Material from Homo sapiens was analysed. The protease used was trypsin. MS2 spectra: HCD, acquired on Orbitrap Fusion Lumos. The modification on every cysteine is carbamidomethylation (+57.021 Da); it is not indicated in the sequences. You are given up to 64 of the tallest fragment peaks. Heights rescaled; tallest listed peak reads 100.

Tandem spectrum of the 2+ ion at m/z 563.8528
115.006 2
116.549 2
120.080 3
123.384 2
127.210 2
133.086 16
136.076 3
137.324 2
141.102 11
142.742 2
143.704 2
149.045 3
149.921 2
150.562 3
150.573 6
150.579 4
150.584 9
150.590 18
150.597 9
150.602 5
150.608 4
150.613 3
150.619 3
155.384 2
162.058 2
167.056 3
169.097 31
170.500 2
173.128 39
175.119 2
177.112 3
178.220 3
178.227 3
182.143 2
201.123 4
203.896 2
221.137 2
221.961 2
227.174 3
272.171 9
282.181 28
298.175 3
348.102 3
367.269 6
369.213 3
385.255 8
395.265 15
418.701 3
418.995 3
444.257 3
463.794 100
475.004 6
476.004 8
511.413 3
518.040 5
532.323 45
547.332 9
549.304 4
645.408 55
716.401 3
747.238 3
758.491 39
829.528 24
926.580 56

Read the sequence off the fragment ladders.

The precursor sits at m/z 563.8528 with charge 2+, so the neutral mass is 1125.691 Da.

For the y series, read from the C-terminus and start from water plus a proton (19.018):
y1 175.119: +156.101 = R
y2 272.171: +97.052 = P
y3 385.255: +113.084 = L/I
y4 532.323: +147.068 = F
y5 645.408: +113.085 = L/I
y6 758.491: +113.083 = L/I
y7 829.528: +71.037 = A
y8 926.580: +97.052 = P
From the final y ion to the full peptide (MH+): 200.12 = a gap that fits L/I + S, or T + V (order open)

b ions in order from the N-terminus, measured from a proton (1.007):
b2 201.123: +200.116 = a gap that fits L/I + S, or T + V (order open)
b3 298.175: +97.052 = P
b4 369.213: +71.038 = A

Sequence with mass gaps: (200.116 Da)PALLFLPR. Leu and Ile weigh the same, so both are written L.

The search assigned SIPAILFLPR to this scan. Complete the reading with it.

200.116: SI, 200.116 by calculation
Peptide mass: 1125.691 Da (calculated).

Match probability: 99%
Fragment matches: imm. F at 120.080, internal-PA-CO at 141.102, internal-PA at 169.097, a2 at 173.128, y1 at 175.119, b2 at 201.123, internal-IL at 227.174, y2 at 272.171, internal-IPA at 282.181, b3 at 298.175, b4 at 369.213, y3 at 385.255, internal-IPAI at 395.265, y8^2+ at 463.794, y4 at 532.323, y5 at 645.408, y6 at 758.491, y7 at 829.528, y8 at 926.580